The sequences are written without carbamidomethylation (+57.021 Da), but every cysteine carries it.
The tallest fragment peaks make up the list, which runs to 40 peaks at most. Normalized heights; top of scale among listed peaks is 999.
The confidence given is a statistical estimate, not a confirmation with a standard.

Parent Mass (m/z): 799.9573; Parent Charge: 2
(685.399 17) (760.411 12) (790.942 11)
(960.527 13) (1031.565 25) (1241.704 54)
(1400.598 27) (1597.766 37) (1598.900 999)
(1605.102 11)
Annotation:
760.411: y7
960.527: y9 +TV
1031.565: y10 +A
1241.704: y12 +PI
685.399: y13++ +K
790.942: p-H2O++
1598.900: p
Candidate: TQKPIATVSTPLSQK
P(correct): 90%
Molecular formula: C70H123N19O23; Theoretical neutral mass: 1597.9039 Da; Species: Periconia digitata; Residues whose order the peaks leave open: T1-Q2, P4-I5, T7-V8, S9-K15

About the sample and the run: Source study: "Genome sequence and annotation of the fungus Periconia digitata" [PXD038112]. Sampled organism(s): Periconia digitata. The sample: strain: Y3 (CNCM I-4278); material: mycelium. Protease: trypsin. Instrument = timsTOF Pro.